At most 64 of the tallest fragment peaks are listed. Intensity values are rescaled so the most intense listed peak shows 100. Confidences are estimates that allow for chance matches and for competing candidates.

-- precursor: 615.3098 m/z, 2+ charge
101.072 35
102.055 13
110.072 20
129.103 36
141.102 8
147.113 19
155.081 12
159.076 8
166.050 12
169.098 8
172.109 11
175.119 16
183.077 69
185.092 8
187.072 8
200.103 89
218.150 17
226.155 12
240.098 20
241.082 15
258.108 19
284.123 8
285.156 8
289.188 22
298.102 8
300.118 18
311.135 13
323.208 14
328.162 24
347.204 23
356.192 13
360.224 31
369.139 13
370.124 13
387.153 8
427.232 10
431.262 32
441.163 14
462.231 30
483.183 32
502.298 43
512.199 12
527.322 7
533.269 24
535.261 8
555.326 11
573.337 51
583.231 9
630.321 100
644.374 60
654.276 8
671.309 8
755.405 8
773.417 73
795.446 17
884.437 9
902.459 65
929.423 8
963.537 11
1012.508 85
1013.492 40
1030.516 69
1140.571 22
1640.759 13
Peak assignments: 147.113 -> y1 +K, 218.150 -> y2 +A, 289.188 -> y3 +A, 360.224 -> y4 +A, 431.262 -> y5 +A, 502.298 -> y6 +A, 573.337 -> y7 +A, 644.374 -> y8 +A, 773.417 -> y9 +E, 902.459 -> y10 +E, 1030.516 -> y11 +Q, 200.103 -> b2 +AQ, 328.162 -> b3 +Q, 129.103 -> y1-H2O, 755.405 -> y9-H2O, 1012.508 -> y11-H2O, 1013.492 -> y11-NH3, 1140.571 -> y12-H2O, 183.077 -> b2-NH3, 311.135 -> b3-NH3, 172.109 -> a2, 240.098 -> int QE-H2O, 258.108 -> int QE, 285.156 -> int AAAA, 369.139 -> int QEE-H2O, 387.153 -> int QEE, 101.072 -> immonium Q, 102.055 -> immonium E
Candidate: AQQEEAAAAAAAK 0.99
Formula: C50H84N16O20
From protein: Eukaryotic translation initiation factor 5, putative (Tb10.70.4880, Q38BW8)
Taxon: Trypanosoma brucei
Neutral mass: 1228.605 Da
Order taken from the database: A1-Q2

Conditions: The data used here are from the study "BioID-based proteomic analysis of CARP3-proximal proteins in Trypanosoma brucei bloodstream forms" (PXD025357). The analysed material came from Trypanosoma brucei. Conditions of this sample: material: cells; time: bloodstream form. Digested with trypsin. The peptides were measured on Q Exactive. Charge deconvolution was applied to those fragments whose charge was readable.